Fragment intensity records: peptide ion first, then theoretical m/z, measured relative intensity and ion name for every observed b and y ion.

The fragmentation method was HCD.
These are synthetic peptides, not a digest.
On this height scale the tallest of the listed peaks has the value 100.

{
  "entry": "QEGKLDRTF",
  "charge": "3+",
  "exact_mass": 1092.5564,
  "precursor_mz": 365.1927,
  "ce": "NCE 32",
  "m_z": [166.086, 267.134, 390.224, 414.222, 418.735, 423.235, 464.746, 483.256, 538.262, 651.346, 779.441, 836.462],
  "I": [19.8, 5.3, 7.9, 3.7, 10.5, 34.4, 6.5, 2.4, 94.1, 100.0, 2.7, 2.8],
  "ann": ["y1", "y2", "y6^2+", "b7^2+", "y7^2+", "y3", "b8^2+", "y8^2+", "y4", "y5", "y6", "y7"]
}

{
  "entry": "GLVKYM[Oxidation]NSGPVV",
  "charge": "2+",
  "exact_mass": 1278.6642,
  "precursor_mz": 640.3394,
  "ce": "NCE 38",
  "m_z": [118.086, 171.113, 217.155, 270.181, 314.207, 371.229, 398.276, 455.229, 483.739, 561.340, 708.375, 822.418, 909.450, 966.471, 1010.498, 1063.524],
  "I": [17.7, 81.3, 26.3, 32.8, 64.3, 12.1, 14.1, 12.5, 6.5, 42.6, 40.4, 25.0, 10.5, 100.0, 5.7, 5.5],
  "ann": ["y1", "b2", "y2", "b3", "y3", "y4", "b4", "b8^2+", "b9^2+", "b5", "b6", "b7", "b8", "b9", "y9", "b10"]
}

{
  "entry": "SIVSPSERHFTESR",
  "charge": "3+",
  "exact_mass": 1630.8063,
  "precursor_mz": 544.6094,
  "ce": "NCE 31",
  "m_z": [201.123, 262.151, 300.192, 466.738, 497.259, 574.776, 623.302, 666.818, 716.352, 776.369],
  "I": [23.2, 7.2, 4.7, 1.4, 1.1, 3.0, 29.4, 51.2, 100.0, 3.2],
  "ann": ["b2", "y2", "b3", "y7^2+", "b9^2+", "y9^2+", "y10^2+", "y11^2+", "y12^2+", "y6"]
}

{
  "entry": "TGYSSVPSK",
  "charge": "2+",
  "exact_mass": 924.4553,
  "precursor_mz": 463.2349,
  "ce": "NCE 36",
  "m_z": [147.113, 159.076, 234.145, 322.140, 331.198, 430.266, 517.298, 604.330, 767.393, 824.415],
  "I": [11.3, 14.0, 16.0, 2.5, 100.0, 5.8, 6.7, 22.6, 4.7, 4.1],
  "ann": ["y1", "b2", "y2", "b3", "y3", "y4", "y5", "y6", "y7", "y8"]
}

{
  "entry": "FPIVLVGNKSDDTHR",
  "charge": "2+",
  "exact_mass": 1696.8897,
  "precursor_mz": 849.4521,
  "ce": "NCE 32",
  "m_z": [175.119, 245.128, 312.178, 358.213, 413.226, 457.281, 515.239, 528.253, 564.773, 570.365, 621.315, 643.279, 669.433, 670.849, 726.455, 727.392, 730.311, 775.918, 858.406, 968.593, 972.449, 1029.471, 1128.539, 1170.652, 1241.623, 1285.679, 1340.692, 1453.776, 1523.785],
  "I": [19.4, 41.4, 5.5, 38.7, 41.1, 38.3, 3.5, 24.4, 8.7, 22.3, 13.7, 4.6, 9.0, 19.4, 1.4, 5.0, 17.1, 23.6, 12.5, 2.1, 15.3, 100.0, 62.2, 3.3, 52.1, 3.8, 23.3, 12.2, 1.4],
  "ann": ["y1", "b2", "y2", "b3", "y3", "b4", "y9^2+", "y4", "y10^2+", "b5", "y11^2+", "y5", "b6", "y12^2+", "b7", "y13^2+", "y6", "y14^2+", "y7", "b9", "y8", "y9", "y10", "b11", "y11", "b12", "y12", "y13", "b14"]
}

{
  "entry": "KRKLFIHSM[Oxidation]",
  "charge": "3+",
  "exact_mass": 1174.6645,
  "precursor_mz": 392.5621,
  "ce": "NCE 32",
  "m_z": [166.053, 207.153, 253.085, 263.695, 285.203, 337.229, 390.144, 393.771, 413.298, 462.301, 503.228, 505.817, 526.382, 650.297, 673.451, 786.535],
  "I": [100.0, 7.8, 56.1, 7.8, 36.2, 7.6, 38.3, 10.8, 22.6, 79.2, 19.4, 20.1, 11.1, 17.7, 20.5, 23.7],
  "ann": ["y1", "b3^2+", "y2", "b4^2+", "b2", "b5^2+", "y3", "b6^2+", "b3", "b7^2+", "y4", "b8^2+", "b4", "y5", "b5", "b6"]
}

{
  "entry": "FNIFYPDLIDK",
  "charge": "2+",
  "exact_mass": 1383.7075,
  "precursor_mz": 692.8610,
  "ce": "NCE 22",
  "m_z": [147.113, 262.119, 375.203, 432.229, 488.308, 505.763, 522.271, 562.305, 603.335, 619.327, 685.334, 700.388, 782.387, 863.451, 897.414, 1010.519, 1123.582, 1123.603, 1237.646],
  "I": [1.3, 100.0, 48.1, 1.5, 2.6, 0.4, 13.4, 7.3, 1.3, 2.2, 12.5, 59.3, 0.3, 62.7, 0.3, 85.9, 34.8, 34.8, 2.1],
  "ann": ["y1", "b2", "b3", "y7^2+", "y4", "y8^2+", "b4", "y9^2+", "y5", "y10^2+", "b5", "y6", "b6", "y7", "b7", "y8", "b9", "y9", "y10"]
}

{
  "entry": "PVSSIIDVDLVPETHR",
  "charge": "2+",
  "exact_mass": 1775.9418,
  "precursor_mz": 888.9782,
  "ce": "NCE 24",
  "m_z": [175.119, 197.128, 284.160, 371.193, 413.226, 484.277, 597.361, 639.321, 712.388, 738.389, 790.918, 811.456, 851.473, 926.483, 966.500, 1039.567, 1065.569, 1138.635, 1180.596, 1293.680],
  "I": [19.1, 21.9, 4.6, 10.8, 3.5, 21.6, 18.4, 100.0, 14.8, 17.5, 12.4, 12.0, 14.4, 13.2, 33.1, 11.7, 15.6, 23.6, 32.4, 32.0],
  "ann": ["y1", "b2", "b3", "b4", "y3", "b5", "b6", "y5", "b7", "y6", "y14^2+", "b8", "y7", "b9", "y8", "b10", "y9", "b11", "y10", "y11"]
}

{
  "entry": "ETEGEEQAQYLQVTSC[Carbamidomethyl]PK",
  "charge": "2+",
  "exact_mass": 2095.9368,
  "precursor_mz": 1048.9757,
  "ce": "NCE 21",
  "m_z": [244.166, 546.204, 592.276, 803.305, 819.403, 932.487, 1002.401, 1095.550, 1223.609, 1294.646, 1422.705, 1551.747],
  "I": [54.7, 34.3, 66.9, 35.4, 77.5, 100.0, 50.5, 88.3, 62.7, 86.2, 34.8, 37.2],
  "ann": ["y2", "b5", "y5", "b7", "y7", "y8", "b9", "y9", "y10", "y11", "y12", "y13"]
}

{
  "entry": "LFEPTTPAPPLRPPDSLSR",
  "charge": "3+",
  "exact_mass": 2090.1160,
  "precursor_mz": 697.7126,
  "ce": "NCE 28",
  "m_z": [175.119, 261.160, 390.202, 462.267, 588.303, 617.849, 689.350, 701.894, 752.418, 771.400, 802.941, 851.468, 915.989, 989.523],
  "I": [3.1, 18.6, 6.1, 4.7, 1.8, 20.4, 3.9, 77.3, 15.5, 2.7, 12.4, 100.0, 21.8, 4.5],
  "ann": ["y1", "b2", "b3", "y4", "b5", "y11^2+", "b6", "y13^2+", "y14^2+", "y7", "y15^2+", "y16^2+", "y17^2+", "y18^2+"]
}

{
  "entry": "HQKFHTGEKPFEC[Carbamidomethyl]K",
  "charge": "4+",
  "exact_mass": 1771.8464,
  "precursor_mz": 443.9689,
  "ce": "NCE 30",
  "m_z": [147.113, 181.101, 266.125, 271.148, 307.143, 339.677, 340.657, 390.201, 394.220, 397.540, 404.705, 411.529, 418.712, 436.186, 446.563, 469.226, 483.233, 489.577, 497.737, 503.250, 541.288, 542.921, 545.936, 547.281, 548.261, 583.254, 669.341, 678.347, 680.307, 690.324, 733.862, 808.402, 994.466],
  "I": [29.9, 2.6, 36.6, 2.8, 79.1, 68.7, 97.1, 14.1, 7.6, 10.0, 8.5, 13.5, 10.1, 26.8, 6.7, 12.6, 38.1, 8.8, 18.9, 9.1, 20.6, 20.1, 5.8, 34.5, 64.5, 78.4, 3.8, 6.8, 100.0, 7.7, 5.1, 9.5, 3.7],
  "ann": ["y1", "b4^3+", "b2", "b4^2+", "y2", "b5^2+", "y5^2+", "b6^2+", "b3", "b10^3+", "y6^2+", "y10^3+", "b7^2+", "y3", "b11^3+", "y7^2+", "b8^2+", "b12^3+", "y8^2+", "y12^3+", "b4", "b13^3+", "y13^3+", "b9^2+", "y9^2+", "y4", "b11^2+", "b5", "y5", "y11^2+", "b12^2+", "y6", "y8"]
}